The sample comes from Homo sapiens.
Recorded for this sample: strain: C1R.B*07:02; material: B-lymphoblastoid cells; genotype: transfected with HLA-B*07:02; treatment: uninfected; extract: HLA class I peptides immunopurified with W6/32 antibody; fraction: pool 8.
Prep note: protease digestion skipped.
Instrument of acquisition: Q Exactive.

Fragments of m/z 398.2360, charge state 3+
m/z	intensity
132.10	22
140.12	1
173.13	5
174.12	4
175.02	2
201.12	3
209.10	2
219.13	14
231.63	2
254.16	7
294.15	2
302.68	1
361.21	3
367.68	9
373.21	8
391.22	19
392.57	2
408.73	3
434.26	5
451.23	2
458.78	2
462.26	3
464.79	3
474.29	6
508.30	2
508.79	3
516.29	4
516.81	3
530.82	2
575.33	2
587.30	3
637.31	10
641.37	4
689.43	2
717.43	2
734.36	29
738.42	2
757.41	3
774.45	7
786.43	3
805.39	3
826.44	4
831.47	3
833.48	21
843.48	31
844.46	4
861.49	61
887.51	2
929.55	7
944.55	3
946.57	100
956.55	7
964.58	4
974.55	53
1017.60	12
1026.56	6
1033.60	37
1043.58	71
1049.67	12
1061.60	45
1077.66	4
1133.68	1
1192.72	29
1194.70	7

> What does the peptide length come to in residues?
It contains 11 residues.

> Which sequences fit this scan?
1) RPRGHLGSLSL [99%]

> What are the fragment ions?
y(1) +L: 132.10
y(2) +S: 219.13
b(2) +RP: 254.16
b(5)²⁺ +RGH: 302.68
b(6) +L: 717.43
b(7) +G: 774.45
b(8) +S: 861.49
b(10) +LS: 1061.60
y(2)-H2O: 201.12
b(7)-NH3: 757.41
b(8)-H2O: 843.48
b(9)-H2O: 956.55
b(10)-H2O: 1043.58
a(6): 689.43
a(8): 833.48
a(10): 1033.60

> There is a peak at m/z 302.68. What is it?
m/z 302.68 corresponds to b(5)²⁺, i.e. the first 5 residues (RPRGH), charge 2+.

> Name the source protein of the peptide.
Telomerase protein component 1 (TEP1, Q99973), residues 1917 to 1927.

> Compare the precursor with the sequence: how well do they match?
The error is +2.1 ppm, given a calculated m/z of 398.2352.